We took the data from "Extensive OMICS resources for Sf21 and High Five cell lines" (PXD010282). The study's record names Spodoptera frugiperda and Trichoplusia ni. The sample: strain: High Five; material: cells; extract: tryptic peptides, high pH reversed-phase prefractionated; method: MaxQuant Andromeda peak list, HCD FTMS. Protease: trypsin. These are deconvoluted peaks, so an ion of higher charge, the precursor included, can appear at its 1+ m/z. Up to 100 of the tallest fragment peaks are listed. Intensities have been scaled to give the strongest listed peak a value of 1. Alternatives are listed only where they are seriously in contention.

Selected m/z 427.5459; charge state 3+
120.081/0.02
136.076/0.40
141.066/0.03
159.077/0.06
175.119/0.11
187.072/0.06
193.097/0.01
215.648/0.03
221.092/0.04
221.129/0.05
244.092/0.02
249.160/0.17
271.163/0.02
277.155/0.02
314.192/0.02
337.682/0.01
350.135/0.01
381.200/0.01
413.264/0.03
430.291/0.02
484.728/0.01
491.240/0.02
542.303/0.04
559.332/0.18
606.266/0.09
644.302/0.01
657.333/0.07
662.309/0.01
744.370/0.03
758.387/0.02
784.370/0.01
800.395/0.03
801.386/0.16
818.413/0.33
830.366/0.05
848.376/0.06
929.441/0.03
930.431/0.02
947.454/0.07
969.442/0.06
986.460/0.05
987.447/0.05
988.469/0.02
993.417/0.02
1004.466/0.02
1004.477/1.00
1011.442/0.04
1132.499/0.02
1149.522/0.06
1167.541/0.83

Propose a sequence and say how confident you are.
IYGEGSDEVRR
Match confidence: confident, 99%
Lower-ranked matches: none in contention

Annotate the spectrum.
1004.477: y9, 1167.541: y10, 136.076: imm. Y, 818.413: y7, 559.332: y4, 249.160: a2, 801.386: y7-NH3, 175.119: y1, 947.454: y8, 657.333: y5-NH3, 1149.522: y10-H2O, 159.077: GE-CO internal, 187.072: GE internal, 986.460: y9-H2O, 987.447: y9-NH3, 542.303: y4-NH3, 221.092: YG internal, 215.648: y3²⁺, 413.264: y3-NH3, 744.370: y6-NH3, 800.395: y7-H2O, 929.441: y8-H2O, 430.291: y3, 277.155: b2, 314.192: y2-NH3, 271.163: y4-H2O²⁺, 244.092: GEG internal, 930.431: y8-NH3, 381.200: y6²⁺, 350.135: YGE internal, 193.097: YG-CO internal, 337.682: y5²⁺

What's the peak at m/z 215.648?
The signal at m/z 215.648 corresponds to y3²⁺, namely the last 3 residues (VRR), charge 2+.

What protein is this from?
Protein SGT1 homolog (LOC118280375, A0A9R0DIZ0, Spodoptera frugiperda), residues 166 to 176 (other genes whose proteins hold it: 2).

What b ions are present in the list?
b2.

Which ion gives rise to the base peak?
The ion at m/z 1004.477 is y9, corresponding to the last 9 residues (GEGSDEVRR), charge 1+.